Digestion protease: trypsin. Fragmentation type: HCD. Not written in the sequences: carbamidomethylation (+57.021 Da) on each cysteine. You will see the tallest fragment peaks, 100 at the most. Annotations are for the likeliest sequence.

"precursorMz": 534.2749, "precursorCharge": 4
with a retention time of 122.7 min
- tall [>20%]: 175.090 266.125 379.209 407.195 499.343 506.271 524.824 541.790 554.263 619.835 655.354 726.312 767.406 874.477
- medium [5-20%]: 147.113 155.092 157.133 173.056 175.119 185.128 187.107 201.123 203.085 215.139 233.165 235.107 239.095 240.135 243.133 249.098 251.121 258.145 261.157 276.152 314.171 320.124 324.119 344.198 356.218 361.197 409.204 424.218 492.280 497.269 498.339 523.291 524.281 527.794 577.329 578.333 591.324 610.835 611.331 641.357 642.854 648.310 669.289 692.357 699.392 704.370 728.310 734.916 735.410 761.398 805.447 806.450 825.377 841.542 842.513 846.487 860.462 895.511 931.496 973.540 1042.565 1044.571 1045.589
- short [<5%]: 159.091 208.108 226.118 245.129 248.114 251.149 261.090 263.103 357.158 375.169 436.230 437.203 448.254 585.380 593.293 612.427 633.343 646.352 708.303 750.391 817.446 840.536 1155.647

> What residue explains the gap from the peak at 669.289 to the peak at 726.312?
Difference 57.023, in line with glycine (G) (residue mass 57.021).

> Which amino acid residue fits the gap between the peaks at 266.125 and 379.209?
Spacing 113.084 -> leucine or isoleucine (L/I), residue mass 113.084.

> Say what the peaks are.
147.113 y1; 173.056 DG internal; 235.107 DF-CO internal; 248.114 b2-H2O; 249.098 b2-NH3; 251.149 LH internal; 258.145 y2-H2O; 261.090 ME internal; 263.103 DF internal; 266.125 b2; 276.152 y2; 320.124 GDF internal; 361.197 b3-H2O; 379.209 b3; 407.195 y3; 497.269 b9-H2O++; 506.271 b9++; 541.790 b10++; 554.263 y4; 591.324 b11++; 610.835 b12-H2O++; 611.331 b12-H2O++ 13C; 619.835 b12++; 646.352 b13-H2O++; 648.310 b6; 655.354 b13++; 669.289 y5; 708.303 y6-H2O; 726.312 y6; 761.398 b7; 825.377 y7; 846.487 a8; 874.477 b8

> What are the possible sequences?
1. HQLPDGLLHAVGAVGDFMEK (0.99)

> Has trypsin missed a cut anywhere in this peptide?
Zero missed sites.